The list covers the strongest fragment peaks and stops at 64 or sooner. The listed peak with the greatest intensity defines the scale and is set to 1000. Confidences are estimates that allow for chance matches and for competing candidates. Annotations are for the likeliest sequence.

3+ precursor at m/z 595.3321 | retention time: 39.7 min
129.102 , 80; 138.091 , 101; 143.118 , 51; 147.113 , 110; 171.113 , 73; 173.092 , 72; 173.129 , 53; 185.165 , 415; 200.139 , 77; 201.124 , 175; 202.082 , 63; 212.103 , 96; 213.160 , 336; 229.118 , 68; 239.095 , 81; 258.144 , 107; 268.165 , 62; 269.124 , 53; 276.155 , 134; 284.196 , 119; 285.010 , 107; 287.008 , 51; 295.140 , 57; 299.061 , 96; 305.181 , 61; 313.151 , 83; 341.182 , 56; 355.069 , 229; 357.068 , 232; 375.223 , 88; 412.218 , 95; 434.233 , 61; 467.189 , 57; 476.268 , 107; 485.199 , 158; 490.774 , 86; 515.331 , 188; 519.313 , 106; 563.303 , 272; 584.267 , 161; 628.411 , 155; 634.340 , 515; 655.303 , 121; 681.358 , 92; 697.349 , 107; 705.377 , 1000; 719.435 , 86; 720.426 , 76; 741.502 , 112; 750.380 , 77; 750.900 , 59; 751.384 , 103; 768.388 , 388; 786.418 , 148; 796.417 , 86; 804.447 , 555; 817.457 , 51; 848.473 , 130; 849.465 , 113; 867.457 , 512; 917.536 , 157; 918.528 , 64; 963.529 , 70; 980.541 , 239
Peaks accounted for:
ion	m/z
y1	147.11
y2	276.16
y3	375.22
y4	476.27
y5	563.30
y6	634.34
y7	705.38
y8	804.45
y9	917.54
y15++	750.90
y16++	786.42
b2	213.16
b3	284.20
b8	768.39
b9	867.46
b10	980.54
y1-H2O	129.10
y2-H2O	258.14
b8-H2O	750.38
a2	185.17
VA-CO internal	143.12
VA internal	171.11
TV-CO internal	173.13
TV internal	201.12
PN internal	212.10
EV internal	229.12
PNG internal	269.12
PNGSE internal	485.20
PNGSEV internal	584.27
Best hit: VIAPNGSEVLVAASTVEK
Chance of being right: 99%
PTMs: none | Calculated mass: 1782.9727 Da | Share of listed intensity explained: 65% | Bond coverage: 12 of 17 | Measured neutral mass: 1782.974 Da

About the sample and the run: The sample: method: data-dependent acquisition. Enzymatic digestion was performed using trypsin. Fragmented by HCD.